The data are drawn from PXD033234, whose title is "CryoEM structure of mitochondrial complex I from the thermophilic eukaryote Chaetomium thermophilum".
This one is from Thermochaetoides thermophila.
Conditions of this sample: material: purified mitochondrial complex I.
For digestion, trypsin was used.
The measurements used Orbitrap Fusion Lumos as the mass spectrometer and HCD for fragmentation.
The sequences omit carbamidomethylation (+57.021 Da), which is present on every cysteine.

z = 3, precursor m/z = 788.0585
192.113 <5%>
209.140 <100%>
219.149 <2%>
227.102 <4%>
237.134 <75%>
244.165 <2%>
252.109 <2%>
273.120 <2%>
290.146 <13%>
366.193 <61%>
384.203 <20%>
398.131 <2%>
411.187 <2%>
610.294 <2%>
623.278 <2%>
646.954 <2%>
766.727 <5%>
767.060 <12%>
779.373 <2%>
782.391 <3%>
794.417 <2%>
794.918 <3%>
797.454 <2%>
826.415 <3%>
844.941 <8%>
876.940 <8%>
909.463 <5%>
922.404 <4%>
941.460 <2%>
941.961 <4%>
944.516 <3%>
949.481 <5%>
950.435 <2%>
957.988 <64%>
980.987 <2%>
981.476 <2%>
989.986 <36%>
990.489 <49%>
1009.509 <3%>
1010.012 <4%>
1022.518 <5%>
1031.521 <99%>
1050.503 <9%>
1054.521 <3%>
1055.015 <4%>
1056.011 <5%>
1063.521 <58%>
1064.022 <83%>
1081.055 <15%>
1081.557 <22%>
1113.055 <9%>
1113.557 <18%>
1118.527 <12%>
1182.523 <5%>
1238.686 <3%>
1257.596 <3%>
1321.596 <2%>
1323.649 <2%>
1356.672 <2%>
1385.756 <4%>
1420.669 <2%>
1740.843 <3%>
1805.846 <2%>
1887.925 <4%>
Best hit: HVFPETTIVRPAPM(+15.99)FGFEDR
Reliability: fairly confident
Elemental formula: C108H160N28O30S
Calculated mass: 2361.1576 Da
Mass error: -1.7 ppm
Bond coverage: 9 of 19
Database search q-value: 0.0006
Protein match: NADH dehydrogenase (Ubiquinone)-like protein (CTHT_0048740, G0SB35)
Species: Chaetomium thermophilum
Observed mass: 2361.154 Da
Order not shown by the fragments: T7-R10, P11-F15, G16-E18, D19-R20
Assignments: 209.140 (a2), 227.102 (int. PE), 237.134 (b2), 273.120 (y2-NH3), 290.146 (y2), 366.193 (b3-H2O), 384.203 (b3), 610.294 (b5), 623.278 (y5), 766.727 (precursor-CH4SO³⁺), 767.060 (precursor-CH4SO³⁺ iso1), 794.417 (y14-CH4SO²⁺), 794.918 (y14-CH4SO²⁺ iso1), 826.415 (y14²⁺), 844.941 (y15-CH4SO²⁺), 876.940 (y15²⁺), 909.463 (y16-CH4SO²⁺), 941.460 (y16²⁺), 941.961 (y16²⁺ iso1), 950.435 (y8-CH4SO), 957.988 (y17-CH4SO²⁺), 980.987 (y17-H2O²⁺), 981.476 (y17-NH3²⁺), 989.986 (y17²⁺), 990.489 (y17²⁺ iso1), 1031.521 (y18-CH4SO²⁺), 1054.521 (y18-H2O²⁺), 1055.015 (y18-NH3²⁺), 1063.521 (y18²⁺), 1064.022 (y18²⁺ iso1), 1081.055 (y19-CH4SO²⁺), 1081.557 (y19-CH4SO²⁺ iso1), 1113.055 (y19²⁺), 1113.557 (y19²⁺ iso1), 1118.527 (y10-CH4SO), 1182.523 (y10), 1321.596 (y11-NH3), 1420.669 (y12-NH3)